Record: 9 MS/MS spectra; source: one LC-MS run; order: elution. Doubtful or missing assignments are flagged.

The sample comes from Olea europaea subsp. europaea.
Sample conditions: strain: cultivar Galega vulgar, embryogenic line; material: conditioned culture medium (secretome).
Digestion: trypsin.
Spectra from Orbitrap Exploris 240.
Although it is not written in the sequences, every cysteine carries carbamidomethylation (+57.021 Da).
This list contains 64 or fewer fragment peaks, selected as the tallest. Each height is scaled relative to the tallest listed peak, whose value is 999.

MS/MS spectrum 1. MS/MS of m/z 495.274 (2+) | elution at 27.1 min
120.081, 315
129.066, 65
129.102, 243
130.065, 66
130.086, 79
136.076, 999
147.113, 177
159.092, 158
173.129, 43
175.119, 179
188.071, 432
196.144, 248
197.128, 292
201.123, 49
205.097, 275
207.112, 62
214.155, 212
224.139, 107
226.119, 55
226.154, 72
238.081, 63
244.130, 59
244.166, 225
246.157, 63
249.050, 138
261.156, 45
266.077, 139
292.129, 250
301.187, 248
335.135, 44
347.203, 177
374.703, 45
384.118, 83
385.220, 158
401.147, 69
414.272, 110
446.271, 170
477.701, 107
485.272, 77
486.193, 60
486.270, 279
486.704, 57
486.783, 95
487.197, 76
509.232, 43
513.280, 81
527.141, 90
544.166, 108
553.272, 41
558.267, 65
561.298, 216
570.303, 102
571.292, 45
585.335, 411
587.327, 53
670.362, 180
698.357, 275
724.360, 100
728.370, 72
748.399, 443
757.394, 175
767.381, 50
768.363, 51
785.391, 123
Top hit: QLYGNLGPK
Reliability: 99%
Alternatives: none
Calculated mass: 988.5342 Da
Fragment matches:
120.081, 315 n/a
129.066, 65 n/a
129.102, 243 y1-H2O
130.065, 66 n/a
130.086, 79 y1-NH3
136.076, 999 imm Y
147.113, 177 y1
159.092, 158 n/a
173.129, 43 n/a
175.119, 179 n/a
188.071, 432 n/a
196.144, 248 n/a
197.128, 292 n/a
201.123, 49 n/a
205.097, 275 n/a
207.112, 62 n/a
214.155, 212 a2
224.139, 107 b2-H2O
226.119, 55 n/a
226.154, 72 y2-H2O
238.081, 63 n/a
244.130, 59 n/a
244.166, 225 y2
246.157, 63 n/a
249.050, 138 n/a
261.156, 45 n/a
266.077, 139 n/a
292.129, 250 n/a
301.187, 248 y3
335.135, 44 internal-YGN
347.203, 177 n/a
374.703, 45 y7²⁺
384.118, 83 n/a
385.220, 158 n/a
401.147, 69 n/a
414.272, 110 y4
446.271, 170 n/a
477.701, 107 n/a
485.272, 77 n/a
486.193, 60 n/a
486.270, 279 p-H2O²⁺
486.704, 57 n/a
486.783, 95 n/a
487.197, 76 n/a
509.232, 43 n/a
513.280, 81 n/a
527.141, 90 n/a
544.166, 108 n/a
553.272, 41 n/a
558.267, 65 b5-H2O
561.298, 216 n/a
570.303, 102 n/a
571.292, 45 n/a
585.335, 411 y6
587.327, 53 n/a
670.362, 180 n/a
698.357, 275 n/a
724.360, 100 n/a
728.370, 72 b7-H2O
748.399, 443 y7
757.394, 175 n/a
767.381, 50 n/a
768.363, 51 n/a
785.391, 123 n/a

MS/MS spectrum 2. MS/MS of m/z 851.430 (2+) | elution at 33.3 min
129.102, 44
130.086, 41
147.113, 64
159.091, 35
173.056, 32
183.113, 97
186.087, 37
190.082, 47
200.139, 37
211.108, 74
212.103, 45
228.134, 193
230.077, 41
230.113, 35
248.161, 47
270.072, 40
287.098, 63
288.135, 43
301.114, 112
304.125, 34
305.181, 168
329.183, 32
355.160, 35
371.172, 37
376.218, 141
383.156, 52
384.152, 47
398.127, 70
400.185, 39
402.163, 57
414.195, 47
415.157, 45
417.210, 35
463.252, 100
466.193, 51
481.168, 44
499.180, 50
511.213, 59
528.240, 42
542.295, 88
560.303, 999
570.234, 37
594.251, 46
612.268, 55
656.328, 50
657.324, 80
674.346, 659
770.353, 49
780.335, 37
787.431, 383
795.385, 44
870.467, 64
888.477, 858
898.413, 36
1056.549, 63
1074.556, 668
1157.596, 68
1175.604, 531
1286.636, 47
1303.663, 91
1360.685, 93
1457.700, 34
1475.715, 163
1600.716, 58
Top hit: LNNGQTWTINPSAGTK
Reliability: 99%
Alternatives: none
Calculated mass: 1700.8482 Da
Fragment matches:
129.102, 44 y1-H2O
130.086, 41 y1-NH3
147.113, 64 y1
159.091, 35 imm W
173.056, 32 n/a
183.113, 97 n/a
186.087, 37 internal-GQ
190.082, 47 n/a
200.139, 37 a2
211.108, 74 b2-NH3
212.103, 45 internal-NP
228.134, 193 b2
230.077, 41 n/a
230.113, 35 internal-QT
248.161, 47 y2
270.072, 40 n/a
287.098, 63 n/a
288.135, 43 internal-TW
301.114, 112 n/a
304.125, 34 n/a
305.181, 168 y3
329.183, 32 internal-TIN
355.160, 35 n/a
371.172, 37 n/a
376.218, 141 y4
383.156, 52 n/a
384.152, 47 n/a
398.127, 70 n/a
400.185, 39 n/a
402.163, 57 n/a
414.195, 47 internal-PSAGT
415.157, 45 n/a
417.210, 35 n/a
463.252, 100 y5
466.193, 51 n/a
481.168, 44 n/a
499.180, 50 n/a
511.213, 59 n/a
528.240, 42 n/a
542.295, 88 y6-H2O
560.303, 999 y6
570.234, 37 n/a
594.251, 46 n/a
612.268, 55 n/a
656.328, 50 n/a
657.324, 80 y7-NH3
674.346, 659 y7
770.353, 49 n/a
780.335, 37 n/a
787.431, 383 y8
795.385, 44 n/a
870.467, 64 y9-H2O
888.477, 858 y9
898.413, 36 b8-NH3
1056.549, 63 y10-H2O
1074.556, 668 y10
1157.596, 68 y11-H2O
1175.604, 531 y11
1286.636, 47 y12-NH3
1303.663, 91 y12
1360.685, 93 y13
1457.700, 34 y14-NH3
1475.715, 163 n/a
1600.716, 58 n/a

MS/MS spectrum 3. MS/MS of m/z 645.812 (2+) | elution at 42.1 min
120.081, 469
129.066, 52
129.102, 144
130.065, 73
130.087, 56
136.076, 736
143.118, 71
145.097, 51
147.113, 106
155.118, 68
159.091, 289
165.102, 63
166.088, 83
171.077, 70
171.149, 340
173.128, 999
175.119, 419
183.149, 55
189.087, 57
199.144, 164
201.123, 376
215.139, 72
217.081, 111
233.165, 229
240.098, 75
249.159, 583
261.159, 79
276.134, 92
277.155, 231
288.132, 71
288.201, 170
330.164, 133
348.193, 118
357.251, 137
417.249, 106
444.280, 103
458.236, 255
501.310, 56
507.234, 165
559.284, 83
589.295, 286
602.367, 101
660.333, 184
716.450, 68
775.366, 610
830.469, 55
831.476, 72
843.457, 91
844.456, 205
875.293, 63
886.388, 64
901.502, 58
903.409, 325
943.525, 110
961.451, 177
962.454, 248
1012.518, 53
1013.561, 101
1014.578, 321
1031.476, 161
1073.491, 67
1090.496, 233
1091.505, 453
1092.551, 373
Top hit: TVEWWGDEIR
Reliability: 99%
Alternatives: none
Calculated mass: 1289.6041 Da
Fragment matches:
120.081, 469 n/a
129.066, 52 n/a
129.102, 144 n/a
130.065, 73 n/a
130.087, 56 n/a
136.076, 736 n/a
143.118, 71 n/a
145.097, 51 n/a
147.113, 106 n/a
155.118, 68 n/a
159.091, 289 imm W
165.102, 63 n/a
166.088, 83 n/a
171.077, 70 n/a
171.149, 340 n/a
173.128, 999 a2
175.119, 419 y1
183.149, 55 n/a
189.087, 57 n/a
199.144, 164 n/a
201.123, 376 b2
215.139, 72 n/a
217.081, 111 n/a
233.165, 229 n/a
240.098, 75 n/a
249.159, 583 n/a
261.159, 79 n/a
276.134, 92 n/a
277.155, 231 n/a
288.132, 71 n/a
288.201, 170 y2
330.164, 133 b3
348.193, 118 n/a
357.251, 137 n/a
417.249, 106 y3
444.280, 103 n/a
458.236, 255 n/a
501.310, 56 n/a
507.234, 165 n/a
559.284, 83 n/a
589.295, 286 y5
602.367, 101 n/a
660.333, 184 n/a
716.450, 68 n/a
775.366, 610 y6
830.469, 55 n/a
831.476, 72 n/a
843.457, 91 n/a
844.456, 205 n/a
875.293, 63 n/a
886.388, 64 n/a
901.502, 58 n/a
903.409, 325 n/a
943.525, 110 n/a
961.451, 177 y7
962.454, 248 n/a
1012.518, 53 n/a
1013.561, 101 n/a
1014.578, 321 n/a
1031.476, 161 n/a
1073.491, 67 n/a
1090.496, 233 y8
1091.505, 453 n/a
1092.551, 373 n/a

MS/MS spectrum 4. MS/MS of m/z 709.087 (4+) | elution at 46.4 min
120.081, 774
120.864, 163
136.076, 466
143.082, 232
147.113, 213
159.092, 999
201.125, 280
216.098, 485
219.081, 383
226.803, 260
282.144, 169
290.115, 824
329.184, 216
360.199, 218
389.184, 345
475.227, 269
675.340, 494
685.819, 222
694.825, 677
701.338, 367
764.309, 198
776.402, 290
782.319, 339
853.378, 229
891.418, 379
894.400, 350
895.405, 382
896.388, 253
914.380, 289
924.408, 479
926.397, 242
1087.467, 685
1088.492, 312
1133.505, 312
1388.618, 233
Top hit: AGGSSVEIVVSESGWPSAGGQDTSIDNAR
Reliability: 90%
Alternatives: none
Calculated mass: 2832.3162 Da; Species: Olea europaea
Fragment matches:
120.081, 774 n/a
120.864, 163 n/a
136.076, 466 n/a
143.082, 232 n/a
147.113, 213 n/a
159.092, 999 imm W
201.125, 280 n/a
216.098, 485 internal-SAG
219.081, 383 n/a
226.803, 260 n/a
282.144, 169 n/a
290.115, 824 n/a
329.184, 216 n/a
360.199, 218 y3
389.184, 345 n/a
475.227, 269 y4
675.340, 494 y6
685.819, 222 y14-H2O²⁺
694.825, 677 y14²⁺
701.338, 367 b8
764.309, 198 n/a
776.402, 290 y7
782.319, 339 n/a
853.378, 229 n/a
891.418, 379 y8
894.400, 350 n/a
895.405, 382 n/a
896.388, 253 n/a
914.380, 289 n/a
924.408, 479 y18²⁺
926.397, 242 n/a
1087.467, 685 n/a
1088.492, 312 n/a
1133.505, 312 y11
1388.618, 233 y14

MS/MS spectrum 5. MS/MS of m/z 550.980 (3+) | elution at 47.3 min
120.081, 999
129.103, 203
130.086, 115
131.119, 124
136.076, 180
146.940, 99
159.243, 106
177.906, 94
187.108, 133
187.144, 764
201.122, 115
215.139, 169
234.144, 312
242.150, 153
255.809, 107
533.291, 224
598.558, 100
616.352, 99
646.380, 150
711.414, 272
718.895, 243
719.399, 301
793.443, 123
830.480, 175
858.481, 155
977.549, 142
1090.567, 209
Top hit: TLVRPGSFFLADLSK
Reliability: 90%
Alternatives: none
Calculated mass: 1649.9141 Da; Species: Olea europaea
Fragment matches:
120.081, 999 imm F
129.103, 203 y1-H2O
130.086, 115 y1-NH3
131.119, 124 n/a
136.076, 180 n/a
146.940, 99 n/a
159.243, 106 n/a
177.906, 94 n/a
187.108, 133 n/a
187.144, 764 a2
201.122, 115 internal-LS
215.139, 169 b2
234.144, 312 y2
242.150, 153 n/a
255.809, 107 n/a
533.291, 224 y5
598.558, 100 n/a
616.352, 99 n/a
646.380, 150 y6
711.414, 272 b7
718.895, 243 y13²⁺
719.399, 301 y13²⁺ 13C
793.443, 123 y7
830.480, 175 n/a
858.481, 155 b8
977.549, 142 n/a
1090.567, 209 n/a

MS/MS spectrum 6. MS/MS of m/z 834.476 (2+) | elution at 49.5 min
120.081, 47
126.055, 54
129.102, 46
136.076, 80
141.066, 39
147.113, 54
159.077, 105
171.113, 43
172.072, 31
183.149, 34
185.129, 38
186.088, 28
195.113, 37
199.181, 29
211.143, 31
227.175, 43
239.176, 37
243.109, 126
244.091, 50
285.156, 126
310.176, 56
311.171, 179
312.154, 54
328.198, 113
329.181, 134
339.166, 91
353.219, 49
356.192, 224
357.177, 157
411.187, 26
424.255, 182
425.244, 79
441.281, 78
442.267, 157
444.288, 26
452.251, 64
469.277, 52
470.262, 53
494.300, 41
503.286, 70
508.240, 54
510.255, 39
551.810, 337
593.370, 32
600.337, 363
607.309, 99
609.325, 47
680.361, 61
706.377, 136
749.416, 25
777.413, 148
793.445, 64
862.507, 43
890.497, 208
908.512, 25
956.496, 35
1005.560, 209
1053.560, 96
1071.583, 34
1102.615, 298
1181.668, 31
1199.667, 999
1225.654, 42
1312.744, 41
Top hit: LGNALPPPSEVVALYK
Reliability: 99%
Alternatives: none
Calculated mass: 1666.9294 Da; Species: Olea europaea
Fragment matches:
120.081, 47 n/a
126.055, 54 n/a
129.102, 46 y1-H2O
136.076, 80 imm Y
141.066, 39 n/a
147.113, 54 y1
159.077, 105 n/a
171.113, 43 b2
172.072, 31 internal-GN
183.149, 34 internal-LP-CO
185.129, 38 internal-AL
186.088, 28 internal-NA
195.113, 37 internal-PP
199.181, 29 n/a
211.143, 31 internal-LP
227.175, 43 n/a
239.176, 37 n/a
243.109, 126 internal-GNA
244.091, 50 n/a
285.156, 126 b3
310.176, 56 y2
311.171, 179 n/a
312.154, 54 n/a
328.198, 113 a4
329.181, 134 n/a
339.166, 91 b4-NH3
353.219, 49 n/a
356.192, 224 b4
357.177, 157 n/a
411.187, 26 internal-PPSE
424.255, 182 n/a
425.244, 79 n/a
441.281, 78 a5
442.267, 157 n/a
444.288, 26 n/a
452.251, 64 b5-NH3
469.277, 52 b5
470.262, 53 n/a
494.300, 41 y4
503.286, 70 y9²⁺
508.240, 54 internal-PPPSE
510.255, 39 internal-PPSEV
551.810, 337 y10²⁺
593.370, 32 y5
600.337, 363 y11²⁺
607.309, 99 internal-PPPSEV
609.325, 47 internal-PPSEVV
680.361, 61 n/a
706.377, 136 n/a
749.416, 25 y14²⁺
777.413, 148 n/a
793.445, 64 n/a
862.507, 43 n/a
890.497, 208 y8-H2O
908.512, 25 y8
956.496, 35 n/a
1005.560, 209 y9
1053.560, 96 n/a
1071.583, 34 n/a
1102.615, 298 y10
1181.668, 31 n/a
1199.667, 999 y11
1225.654, 42 n/a
1312.744, 41 y12

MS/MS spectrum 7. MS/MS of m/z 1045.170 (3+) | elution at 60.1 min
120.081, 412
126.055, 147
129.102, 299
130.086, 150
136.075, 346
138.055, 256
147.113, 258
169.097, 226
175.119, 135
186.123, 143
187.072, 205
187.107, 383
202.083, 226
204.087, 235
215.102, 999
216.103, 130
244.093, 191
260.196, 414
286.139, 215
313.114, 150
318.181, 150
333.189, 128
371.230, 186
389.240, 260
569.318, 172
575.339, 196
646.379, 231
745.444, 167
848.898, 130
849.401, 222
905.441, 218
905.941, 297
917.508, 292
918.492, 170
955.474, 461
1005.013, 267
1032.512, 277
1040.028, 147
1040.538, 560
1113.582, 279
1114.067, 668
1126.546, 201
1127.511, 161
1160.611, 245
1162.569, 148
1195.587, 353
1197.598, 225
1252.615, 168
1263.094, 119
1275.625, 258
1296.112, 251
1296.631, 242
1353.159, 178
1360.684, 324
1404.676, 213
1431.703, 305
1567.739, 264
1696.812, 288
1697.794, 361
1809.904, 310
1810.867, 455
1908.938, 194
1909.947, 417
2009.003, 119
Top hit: VDAGSNSNYFAVVIEYEDKDGDVASVELK
Reliability: 99%
Alternatives: none
Calculated mass: 3132.4775 Da; Species: Olea europaea
Fragment matches:
120.081, 412 imm F
126.055, 147 n/a
129.102, 299 y1-H2O
130.086, 150 y1-NH3
136.075, 346 imm Y
138.055, 256 n/a
147.113, 258 y1
169.097, 226 n/a
175.119, 135 n/a
186.123, 143 n/a
187.072, 205 internal-DA
187.107, 383 a2
202.083, 226 internal-SN
204.087, 235 n/a
215.102, 999 b2
216.103, 130 n/a
244.093, 191 internal-DAG
260.196, 414 y2
286.139, 215 b3
313.114, 150 n/a
318.181, 150 internal-FAV
333.189, 128 n/a
371.230, 186 y3-H2O
389.240, 260 y3
569.318, 172 n/a
575.339, 196 y5
646.379, 231 y6
745.444, 167 y7
848.898, 130 y15²⁺
849.401, 222 y15²⁺ 13C
905.441, 218 y16²⁺
905.941, 297 y16²⁺ 13C
917.508, 292 n/a
918.492, 170 n/a
955.474, 461 n/a
1005.013, 267 n/a
1032.512, 277 y10
1040.028, 147 y19²⁺
1040.538, 560 n/a
1113.582, 279 n/a
1114.067, 668 n/a
1126.546, 201 n/a
1127.511, 161 n/a
1160.611, 245 y11
1162.569, 148 n/a
1195.587, 353 n/a
1197.598, 225 n/a
1252.615, 168 n/a
1263.094, 119 n/a
1275.625, 258 y12
1296.112, 251 n/a
1296.631, 242 n/a
1353.159, 178 n/a
1360.684, 324 n/a
1404.676, 213 y13
1431.703, 305 n/a
1567.739, 264 y14
1696.812, 288 n/a
1697.794, 361 n/a
1809.904, 310 n/a
1810.867, 455 n/a
1908.938, 194 y17
1909.947, 417 y17 13C
2009.003, 119 n/a

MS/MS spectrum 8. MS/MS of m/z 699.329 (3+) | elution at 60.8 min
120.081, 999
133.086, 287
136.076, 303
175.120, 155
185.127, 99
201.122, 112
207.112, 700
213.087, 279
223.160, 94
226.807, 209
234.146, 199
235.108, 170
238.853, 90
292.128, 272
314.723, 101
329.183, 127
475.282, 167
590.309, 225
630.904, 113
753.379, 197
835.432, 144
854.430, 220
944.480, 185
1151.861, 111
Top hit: SFGLFM[+15.9949]PDLSMTYDAGLSK
Reliability: 55%
Alternatives: SFGLFMPDLSM[+15.9949]TYDAGLSK - 35%
Positional isomers that this scan does not fully resolve.
Species: Olea europaea
Fragment matches under the best match:
120.081, 999 imm F
133.086, 287 n/a
136.076, 303 imm Y
175.120, 155 n/a
185.127, 99 n/a
201.122, 112 internal-LS
207.112, 700 a2
213.087, 279 internal-PD
223.160, 94 n/a
226.807, 209 n/a
234.146, 199 y2
235.108, 170 b2
238.853, 90 n/a
292.128, 272 b3
314.723, 101 n/a
329.183, 127 internal-AGLS
475.282, 167 y5
590.309, 225 y6
630.904, 113 n/a
753.379, 197 y7
835.432, 144 n/a
854.430, 220 y8
944.480, 185 n/a
1151.861, 111 n/a

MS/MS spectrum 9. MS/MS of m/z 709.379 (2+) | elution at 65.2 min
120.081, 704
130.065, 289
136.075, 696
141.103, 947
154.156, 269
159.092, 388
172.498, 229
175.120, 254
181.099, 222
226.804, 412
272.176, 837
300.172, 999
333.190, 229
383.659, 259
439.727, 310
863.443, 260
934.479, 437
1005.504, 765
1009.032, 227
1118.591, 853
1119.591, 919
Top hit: IWLAAIEDLMSR
Reliability: 90%
Alternatives: none
Calculated mass: 1416.7435 Da; Species: Olea europaea
Fragment matches:
120.081, 704 n/a
130.065, 289 n/a
136.075, 696 n/a
141.103, 947 n/a
154.156, 269 n/a
159.092, 388 imm W
172.498, 229 n/a
175.120, 254 y1
181.099, 222 n/a
226.804, 412 n/a
272.176, 837 a2
300.172, 999 b2
333.190, 229 n/a
383.659, 259 n/a
439.727, 310 n/a
863.443, 260 n/a
934.479, 437 y8
1005.504, 765 y9
1009.032, 227 n/a
1118.591, 853 y10
1119.591, 919 y10 13C